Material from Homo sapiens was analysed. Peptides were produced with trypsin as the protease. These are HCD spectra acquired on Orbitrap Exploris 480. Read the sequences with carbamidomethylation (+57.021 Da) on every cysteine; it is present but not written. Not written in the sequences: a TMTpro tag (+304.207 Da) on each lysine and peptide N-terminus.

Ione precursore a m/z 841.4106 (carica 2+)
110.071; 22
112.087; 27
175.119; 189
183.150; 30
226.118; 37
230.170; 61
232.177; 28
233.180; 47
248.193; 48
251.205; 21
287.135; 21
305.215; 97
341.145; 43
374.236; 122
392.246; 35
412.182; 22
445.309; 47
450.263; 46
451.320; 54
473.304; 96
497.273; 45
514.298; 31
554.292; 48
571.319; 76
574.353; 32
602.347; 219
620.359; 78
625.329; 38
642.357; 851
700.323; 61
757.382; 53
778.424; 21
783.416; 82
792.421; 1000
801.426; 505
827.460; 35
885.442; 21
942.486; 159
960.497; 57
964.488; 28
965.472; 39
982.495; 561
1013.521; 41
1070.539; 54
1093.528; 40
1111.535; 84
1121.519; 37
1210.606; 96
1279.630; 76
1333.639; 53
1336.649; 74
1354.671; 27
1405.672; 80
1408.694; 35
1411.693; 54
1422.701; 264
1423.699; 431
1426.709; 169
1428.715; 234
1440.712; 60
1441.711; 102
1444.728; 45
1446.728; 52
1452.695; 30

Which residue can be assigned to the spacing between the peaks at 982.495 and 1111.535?
Here the gap is 129.040, a match for glutamate (E) with its residue mass of 129.043.

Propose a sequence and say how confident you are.
S(ph)VEPQDAGPLER
Reliability: confident

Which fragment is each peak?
{"R-17 immonium": 112.09, "y1": 175.12, "int(PQ)": 226.12, "y2-17": 287.14, "intact tag": 305.22, "int(PQD)": 341.15, "int(PQDA)": 412.18, "b2-98": 473.30, "y4-17": 497.27, "y4": 514.30, "y5-17": 554.29, "y5": 571.32, "b3-98": 602.35, "y6-17": 625.33, "y6": 642.36, "b3": 700.32, "y7": 757.38, "p-98^2": 792.42, "b5-98": 827.46, "y8": 885.44, "b6-98": 942.49, "y9-18": 964.49, "y9-17": 965.47, "y9": 982.50, "b7-98": 1013.52, "b8-98": 1070.54, "y10-18": 1093.53, "y10": 1111.54, "y11": 1210.61}

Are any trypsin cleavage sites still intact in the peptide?
No missed cleavages.

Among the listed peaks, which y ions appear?
y1, y4, y5, y6, y7, y8, y9, y10 and y11.